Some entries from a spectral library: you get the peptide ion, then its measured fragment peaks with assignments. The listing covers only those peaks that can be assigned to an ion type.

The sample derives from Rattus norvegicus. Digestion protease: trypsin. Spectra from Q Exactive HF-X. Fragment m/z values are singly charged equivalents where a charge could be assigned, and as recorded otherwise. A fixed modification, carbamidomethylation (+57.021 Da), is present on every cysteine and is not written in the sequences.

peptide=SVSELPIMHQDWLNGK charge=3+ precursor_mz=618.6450
110.072|3.2 imm. H
129.102|5.6 y1-H2O
130.086|1.9 y1-NH3
147.112|3.4 y1
159.113|100.0 a2
183.149|9.7 internal LP-CO
186.124|1.8 y2-H2O
187.108|21.8 b2
189.087|7.7 internal SE-CO
204.134|10.1 y2
211.144|9.3 internal LP
217.082|23.7 internal SE
256.128|2.6 b3-H2O
269.107|2.1 internal MH
274.141|2.0 b3
301.152|3.9 y3-NH3
318.177|10.2 y3
330.167|2.6 internal SEL
342.185|2.1 internal PIM
381.153|1.2 internal HQD
385.173|1.6 b4-H2O
414.232|1.2 y4-NH3
427.216|1.4 internal SELP
431.268|2.5 y4
479.246|2.0 internal PIMH
499.252|2.7 y8^2
564.770|1.3 y9^2
600.319|1.7 y5-NH3
607.302|1.7 internal PIMHQ
661.330|1.4 y11-NH3^2
722.329|5.1 internal PIMHQD
732.379|4.3 y6
843.415|2.1 y7-NH3
860.434|4.7 y7
980.472|2.1 y8-NH3
997.485|9.2 y8
1111.509|1.6 y9-NH3
1128.530|7.0 y9
1237.570|1.3 b11
1241.612|2.2 y10
1321.616|1.2 y11-NH3
1338.658|24.6 y11
1451.758|3.4 y12
Match probability: 99%

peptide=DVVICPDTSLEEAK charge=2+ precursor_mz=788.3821
102.056|2.8 imm. E
129.103|24.8 y1-H2O
130.086|5.6 y1-NH3
133.043|16.4 imm. C(cam)
147.113|10.8 y1
185.092|1.9 internal PD-CO
185.165|12.3 internal VI-CO
187.108|45.9 a2
201.124|2.8 y2-NH3
213.089|5.3 internal PD
213.159|7.0 internal VI
215.103|100.0 b2
218.149|7.8 y2
246.126|3.3 internal IC-CO
274.122|12.0 internal IC
314.173|82.4 b3
329.185|5.1 y3-H2O
347.197|5.2 y3
372.175|1.8 internal LEE
373.188|4.3 internal VIC
401.166|4.1 internal PDTS
427.259|8.5 b4
458.216|6.2 y4-H2O
476.235|10.9 y4
514.255|4.3 internal PDTSL
589.326|6.4 y5
643.292|6.3 internal PDTSLE
676.343|7.9 y6
777.399|17.4 y7
892.419|9.7 y8
971.468|3.5 y9-H2O
972.457|1.9 y9-NH3
989.479|87.5 y9
1131.492|5.6 y10-H2O
1132.497|5.7 y10-NH3
1149.512|28.0 y10
1262.594|16.3 y11
Match probability: 99%

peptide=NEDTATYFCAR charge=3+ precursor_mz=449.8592
102.055|8.3 imm. E
112.087|5.5 imm. R-NH3
120.081|100.0 imm. F
133.042|7.1 imm. C(cam)
136.076|78.1 imm. Y
145.097|3.2 internal TA-CO
155.082|8.3 internal TA-H2O
157.107|2.6 y1-H2O
158.092|10.2 y1-NH3
159.094|3.1 y1-NH3+i
173.093|2.5 internal TA
175.119|61.0 y1
216.098|6.1 a2
226.081|3.0 b2-H2O
229.129|2.4 y2-NH3
232.074|3.0 internal CA
244.091|5.4 b2
246.159|11.2 y2
308.105|3.3 internal FC
389.155|6.0 y3-NH3
406.188|41.4 y3
536.227|2.6 y4-NH3
553.254|58.7 y4
716.319|17.0 y5
Match probability: 99%

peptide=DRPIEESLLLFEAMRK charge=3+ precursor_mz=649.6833
102.056|10.2 imm. E
104.054|21.6 imm. M
120.081|57.7 imm. F
129.102|18.1 y1-H2O
130.086|11.3 y1-NH3
147.113|20.6 y1
173.129|53.6 internal SL-CO
183.149|48.3 internal PI-CO
199.180|11.1 internal LL-CO
201.124|15.5 internal SL
211.144|42.9 internal PI
227.176|4.7 internal LL
233.165|10.6 internal LF-CO
261.159|5.4 internal LF
272.134|4.4 b2
277.118|3.7 internal FE
414.197|6.4 b7^2
434.258|5.3 y3
461.733|3.7 b8-H2O^2
488.263|5.6 y4-NH3
505.293|27.8 y4
611.310|13.2 b5
634.331|52.6 y5
740.355|17.3 b6
748.400|6.7 b13-H2O^2
764.391|3.7 y6-NH3
781.402|100.0 y6
799.389|5.8 a7
809.381|43.9 b7-H2O
827.389|53.7 b7
892.470|5.7 b15-NH3^2
894.485|69.2 y7
912.471|19.6 a8
940.477|53.5 b8
1007.561|22.7 y8
1025.564|21.4 a9
1053.560|59.4 b9
1138.647|3.4 a10
1166.621|16.5 b10
Match probability: 99%